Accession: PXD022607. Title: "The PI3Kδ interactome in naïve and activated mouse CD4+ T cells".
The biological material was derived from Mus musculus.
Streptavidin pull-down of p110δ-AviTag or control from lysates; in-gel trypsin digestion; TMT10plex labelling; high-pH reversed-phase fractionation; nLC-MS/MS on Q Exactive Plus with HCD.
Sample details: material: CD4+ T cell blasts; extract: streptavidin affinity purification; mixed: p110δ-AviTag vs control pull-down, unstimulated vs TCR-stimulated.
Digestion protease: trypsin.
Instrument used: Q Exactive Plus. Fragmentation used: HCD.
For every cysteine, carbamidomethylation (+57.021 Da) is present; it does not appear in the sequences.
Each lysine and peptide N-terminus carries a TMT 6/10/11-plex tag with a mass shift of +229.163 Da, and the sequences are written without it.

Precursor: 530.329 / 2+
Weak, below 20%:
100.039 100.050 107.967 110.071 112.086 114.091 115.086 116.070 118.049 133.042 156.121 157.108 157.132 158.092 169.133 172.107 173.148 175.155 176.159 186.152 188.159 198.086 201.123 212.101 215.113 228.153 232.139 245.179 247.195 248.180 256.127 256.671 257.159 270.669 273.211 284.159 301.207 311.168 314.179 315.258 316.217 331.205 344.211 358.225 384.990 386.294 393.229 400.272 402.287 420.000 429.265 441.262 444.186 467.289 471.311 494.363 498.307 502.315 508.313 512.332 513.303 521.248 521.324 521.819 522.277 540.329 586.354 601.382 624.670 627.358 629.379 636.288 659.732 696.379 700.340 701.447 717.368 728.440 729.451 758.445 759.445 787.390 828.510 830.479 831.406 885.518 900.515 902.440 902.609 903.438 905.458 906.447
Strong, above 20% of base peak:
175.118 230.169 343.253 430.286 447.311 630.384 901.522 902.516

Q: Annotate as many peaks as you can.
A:
immonium R-NH3 112.086
y1-H2O 157.108
y1-NH3 158.092
y1 175.118
y2-NH3 215.113
whole tag 230.169
y2 232.139
y3-NH3 314.179
y3 331.205
a2 402.287
b2 430.286
int(VWIV) 498.307
parent-H2O^2 521.324
parent-NH3^2 521.819
y5 630.384
a4 701.447
b4 729.451
b5 828.510

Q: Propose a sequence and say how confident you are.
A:
* TVWIVGR, probability 85%

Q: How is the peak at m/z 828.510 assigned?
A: You are looking at b5 at m/z 828.510, which corresponds to the first 5 residues (TVWIV), charge 1+.

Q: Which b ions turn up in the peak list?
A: b2, b4 and b5.

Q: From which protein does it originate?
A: NADPH:adrenodoxin oxidoreductase, mitochondrial (Fdxr, Q61578), residues 225 to 231.

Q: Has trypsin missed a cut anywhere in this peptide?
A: There are none.